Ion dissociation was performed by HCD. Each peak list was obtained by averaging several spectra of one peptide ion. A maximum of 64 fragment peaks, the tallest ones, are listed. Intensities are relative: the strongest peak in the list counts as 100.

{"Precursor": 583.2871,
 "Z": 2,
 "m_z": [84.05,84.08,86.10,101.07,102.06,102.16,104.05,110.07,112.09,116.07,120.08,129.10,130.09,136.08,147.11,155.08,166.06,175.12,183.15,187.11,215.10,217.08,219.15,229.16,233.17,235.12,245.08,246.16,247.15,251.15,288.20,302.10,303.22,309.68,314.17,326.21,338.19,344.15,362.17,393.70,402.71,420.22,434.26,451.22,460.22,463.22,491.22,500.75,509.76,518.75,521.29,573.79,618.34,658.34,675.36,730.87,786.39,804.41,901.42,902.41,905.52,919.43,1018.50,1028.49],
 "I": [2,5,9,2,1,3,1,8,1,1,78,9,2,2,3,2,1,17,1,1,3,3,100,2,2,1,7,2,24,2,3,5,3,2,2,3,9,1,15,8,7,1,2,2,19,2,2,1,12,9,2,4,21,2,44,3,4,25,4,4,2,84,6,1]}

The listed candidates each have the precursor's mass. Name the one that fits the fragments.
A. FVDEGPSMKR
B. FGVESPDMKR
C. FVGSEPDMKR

FVDEGPSMKR, labeled A.

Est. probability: 99%
Fragment annotation: 175.12 -> y1 | 303.22 -> y2 | 434.26 -> y3 | 521.29 -> y4 | 618.34 -> y5 | 309.68 -> y5^2+ | 675.36 -> y6 | 338.19 -> y6^2+ | 804.41 -> y7 | 402.71 -> y7^2+ | 919.43 -> y8 | 460.22 -> y8^2+ | 1018.50 -> y9 | 509.76 -> y9^2+ | 247.15 -> b2 | 362.17 -> b3 | 491.22 -> b4 | 658.34 -> y6-17 | 786.39 -> y7-18 | 393.70 -> y7-18^2+ | 901.42 -> y8-18 | 902.41 -> y8-17 | 451.22 -> y8-18^2+ | 500.75 -> y9-18^2+ | 219.15 -> a2 | 463.22 -> a4 | 155.08 -> int GP | 187.11 -> int VD-28 | 215.10 -> int VD | 217.08 -> int DE-28 | 245.08 -> int DE | 302.10 -> int DEG | 344.15 -> int VDE | 84.05 -> immonium E-18 | 84.08 -> immonium K-17 | 102.06 -> immonium E | 104.05 -> immonium M | 112.09 -> immonium R-17 | 120.08 -> immonium F